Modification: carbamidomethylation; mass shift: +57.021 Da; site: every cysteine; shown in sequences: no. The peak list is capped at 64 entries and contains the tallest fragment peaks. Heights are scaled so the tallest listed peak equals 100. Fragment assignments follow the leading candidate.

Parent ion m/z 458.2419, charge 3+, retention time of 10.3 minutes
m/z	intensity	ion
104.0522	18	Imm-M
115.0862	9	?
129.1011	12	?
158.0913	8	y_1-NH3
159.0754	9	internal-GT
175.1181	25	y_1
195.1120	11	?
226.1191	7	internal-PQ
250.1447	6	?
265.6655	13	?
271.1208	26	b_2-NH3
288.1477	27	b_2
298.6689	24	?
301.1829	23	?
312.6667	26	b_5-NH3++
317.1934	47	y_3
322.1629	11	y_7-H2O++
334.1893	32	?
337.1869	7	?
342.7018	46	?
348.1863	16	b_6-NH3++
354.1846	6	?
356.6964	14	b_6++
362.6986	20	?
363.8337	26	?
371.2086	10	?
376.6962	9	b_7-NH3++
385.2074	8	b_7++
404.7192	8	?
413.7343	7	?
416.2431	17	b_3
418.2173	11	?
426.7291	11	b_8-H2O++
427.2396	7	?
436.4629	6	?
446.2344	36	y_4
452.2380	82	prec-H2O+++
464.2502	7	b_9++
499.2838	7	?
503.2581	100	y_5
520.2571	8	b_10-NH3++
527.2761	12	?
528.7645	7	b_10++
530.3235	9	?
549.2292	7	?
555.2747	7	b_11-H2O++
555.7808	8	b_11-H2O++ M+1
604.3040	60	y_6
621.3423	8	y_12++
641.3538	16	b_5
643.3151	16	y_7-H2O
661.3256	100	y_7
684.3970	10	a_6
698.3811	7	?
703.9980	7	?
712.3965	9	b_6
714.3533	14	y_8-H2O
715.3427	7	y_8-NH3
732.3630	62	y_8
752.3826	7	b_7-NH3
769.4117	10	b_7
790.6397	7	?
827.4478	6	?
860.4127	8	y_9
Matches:
1) MRKPQAGTGEAAR 0.99
Molecular formula: C55H97N21O18S
Calculated monoisotopic mass: 1371.7041 Da
Error: -0.2 ppm
Explained intensity: 71%
Measured neutral mass: 1371.704 Da
Order not shown by the fragments: none

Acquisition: Recorded for this sample: run type: standard. Fragmentation method: HCD. The peptides are synthetic standards.